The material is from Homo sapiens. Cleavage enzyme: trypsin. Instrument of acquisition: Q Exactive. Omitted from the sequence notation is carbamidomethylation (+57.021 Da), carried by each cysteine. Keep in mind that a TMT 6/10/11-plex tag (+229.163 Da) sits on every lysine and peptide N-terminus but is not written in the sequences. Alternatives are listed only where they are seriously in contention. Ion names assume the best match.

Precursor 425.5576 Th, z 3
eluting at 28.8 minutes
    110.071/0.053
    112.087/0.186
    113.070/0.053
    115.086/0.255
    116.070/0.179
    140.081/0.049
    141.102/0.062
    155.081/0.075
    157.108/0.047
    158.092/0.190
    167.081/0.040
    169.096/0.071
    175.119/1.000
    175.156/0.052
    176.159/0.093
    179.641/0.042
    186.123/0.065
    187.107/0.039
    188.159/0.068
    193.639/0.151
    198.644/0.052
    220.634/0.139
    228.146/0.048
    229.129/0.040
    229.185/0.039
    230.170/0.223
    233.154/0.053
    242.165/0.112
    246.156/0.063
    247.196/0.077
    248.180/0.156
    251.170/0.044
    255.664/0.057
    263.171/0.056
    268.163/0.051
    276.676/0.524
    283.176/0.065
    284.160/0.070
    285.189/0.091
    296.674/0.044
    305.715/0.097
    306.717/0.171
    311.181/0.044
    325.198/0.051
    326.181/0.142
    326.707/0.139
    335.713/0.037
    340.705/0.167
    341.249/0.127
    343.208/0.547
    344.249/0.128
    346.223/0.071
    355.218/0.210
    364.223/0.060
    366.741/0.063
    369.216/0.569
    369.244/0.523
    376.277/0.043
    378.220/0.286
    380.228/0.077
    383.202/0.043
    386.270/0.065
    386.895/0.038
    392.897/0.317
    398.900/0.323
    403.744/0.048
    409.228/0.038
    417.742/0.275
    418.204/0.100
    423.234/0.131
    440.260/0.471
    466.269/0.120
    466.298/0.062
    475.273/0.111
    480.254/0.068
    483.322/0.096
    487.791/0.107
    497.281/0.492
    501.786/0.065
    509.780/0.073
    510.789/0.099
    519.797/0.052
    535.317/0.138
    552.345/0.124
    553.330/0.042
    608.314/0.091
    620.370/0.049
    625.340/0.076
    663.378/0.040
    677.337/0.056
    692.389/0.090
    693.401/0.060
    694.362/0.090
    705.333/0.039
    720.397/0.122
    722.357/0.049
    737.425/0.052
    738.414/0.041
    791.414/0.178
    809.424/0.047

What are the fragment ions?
{"y1": 175.119, "y2": 246.156, "y3": 343.208, "y4": 440.260, "y4(2+)": 220.634, "y5": 497.281, "y6": 625.340, "b1": 386.270, "b1(2+)": 193.639, "b2": 483.322, "b2(2+)": 242.165, "b5(2+)": 418.204, "y1-H2O": 157.108, "y1-NH3": 158.092, "y2-H2O": 228.146, "y2-NH3": 229.129, "y3-H2O": 325.198, "y3-NH3": 326.181, "y4-NH3": 423.234, "y5-NH3": 480.254, "y6-NH3": 608.314, "y7-H3PO4": 694.362, "y8-H3PO4": 791.414, "b2-NH3": 466.298, "b3-H3PO4": 552.345, "b3-H3PO4(2+)": 276.676, "b4-H3PO4(2+)": 340.705, "b5-H3PO4": 737.425, "b5-H3PO4(2+)": 369.216, "b6-H3PO4(2+)": 417.742, "b7-H3PO4(2+)": 466.269, "b8-H3PO4(2+)": 501.786, "p-H3PO4(3+)": 392.897, "internal PA-CO": 141.102, "internal GP": 155.081, "internal PA": 169.096, "immonium R-NH3": 112.087, "tag ion": 230.170}

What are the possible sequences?
RPS(ph)QGPPAR
Reliability: 99%
Runners-up: -